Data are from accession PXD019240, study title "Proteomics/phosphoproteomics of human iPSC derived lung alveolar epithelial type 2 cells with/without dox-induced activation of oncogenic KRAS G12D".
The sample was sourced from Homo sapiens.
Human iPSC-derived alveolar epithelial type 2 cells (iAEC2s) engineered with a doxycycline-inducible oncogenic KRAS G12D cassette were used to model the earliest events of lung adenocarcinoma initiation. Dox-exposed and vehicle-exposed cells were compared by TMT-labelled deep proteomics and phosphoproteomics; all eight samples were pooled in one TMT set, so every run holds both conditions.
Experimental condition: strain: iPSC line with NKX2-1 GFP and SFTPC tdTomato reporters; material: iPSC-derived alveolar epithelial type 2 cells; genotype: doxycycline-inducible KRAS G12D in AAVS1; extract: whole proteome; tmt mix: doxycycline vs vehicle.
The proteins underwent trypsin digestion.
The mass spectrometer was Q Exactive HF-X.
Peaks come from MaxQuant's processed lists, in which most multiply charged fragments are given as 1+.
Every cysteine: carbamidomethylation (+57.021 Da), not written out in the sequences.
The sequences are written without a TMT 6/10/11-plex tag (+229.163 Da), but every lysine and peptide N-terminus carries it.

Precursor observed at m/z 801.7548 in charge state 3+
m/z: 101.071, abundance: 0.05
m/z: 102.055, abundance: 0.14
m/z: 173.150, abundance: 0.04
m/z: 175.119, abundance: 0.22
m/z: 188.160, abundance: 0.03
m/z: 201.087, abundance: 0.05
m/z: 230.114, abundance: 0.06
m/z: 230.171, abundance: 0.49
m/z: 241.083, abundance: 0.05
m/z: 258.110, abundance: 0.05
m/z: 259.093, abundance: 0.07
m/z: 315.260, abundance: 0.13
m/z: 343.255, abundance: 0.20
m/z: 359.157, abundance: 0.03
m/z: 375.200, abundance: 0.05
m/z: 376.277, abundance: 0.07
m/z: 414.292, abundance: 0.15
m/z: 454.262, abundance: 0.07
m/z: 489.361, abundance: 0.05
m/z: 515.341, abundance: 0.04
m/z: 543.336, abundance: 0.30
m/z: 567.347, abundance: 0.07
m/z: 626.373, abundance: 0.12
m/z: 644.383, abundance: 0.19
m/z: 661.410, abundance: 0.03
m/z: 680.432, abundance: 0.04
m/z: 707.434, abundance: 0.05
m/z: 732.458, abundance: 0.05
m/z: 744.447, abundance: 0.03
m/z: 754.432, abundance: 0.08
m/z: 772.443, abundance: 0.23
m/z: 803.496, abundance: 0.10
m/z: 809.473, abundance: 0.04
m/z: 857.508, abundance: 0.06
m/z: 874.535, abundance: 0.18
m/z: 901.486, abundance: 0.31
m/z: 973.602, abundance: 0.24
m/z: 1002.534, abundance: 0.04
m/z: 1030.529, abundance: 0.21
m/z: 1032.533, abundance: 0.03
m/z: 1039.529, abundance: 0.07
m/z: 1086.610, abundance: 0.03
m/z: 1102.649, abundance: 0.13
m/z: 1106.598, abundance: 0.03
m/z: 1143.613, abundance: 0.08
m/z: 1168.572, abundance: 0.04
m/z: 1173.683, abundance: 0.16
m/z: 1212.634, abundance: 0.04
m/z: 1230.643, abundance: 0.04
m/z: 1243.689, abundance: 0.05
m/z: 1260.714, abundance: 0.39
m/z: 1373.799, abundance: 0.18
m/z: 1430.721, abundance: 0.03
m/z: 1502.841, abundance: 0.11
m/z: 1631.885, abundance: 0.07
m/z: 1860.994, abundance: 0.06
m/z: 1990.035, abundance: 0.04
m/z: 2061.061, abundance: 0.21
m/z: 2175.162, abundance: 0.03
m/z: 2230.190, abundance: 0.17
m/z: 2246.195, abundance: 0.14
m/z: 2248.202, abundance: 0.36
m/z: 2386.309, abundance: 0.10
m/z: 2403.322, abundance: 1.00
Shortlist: {"SHILEDDENSVDISMLK": 0.90}
Precursor error: +0.9 ppm
Matched intensity: 15%
Backbone bonds with an ion: 9 of 16
Protein match: WD repeat and HMG-box DNA-binding protein 1 (WDHD1, O75717)
Protein's organism: Homo sapiens
Observed mass: 2402.243 Da
Stretches of unproven order: S1-H2, N9-I13, S14-M15
Identified fragments: y1 (376.277); y2 (489.361); y4 (707.434); b2 (454.262); b3 (567.347); b4 (680.432); b5 (809.473); b7 (1039.529); b8 (1168.572); y5-NH3 (803.496); imm E (102.055); cleaved tag (230.171)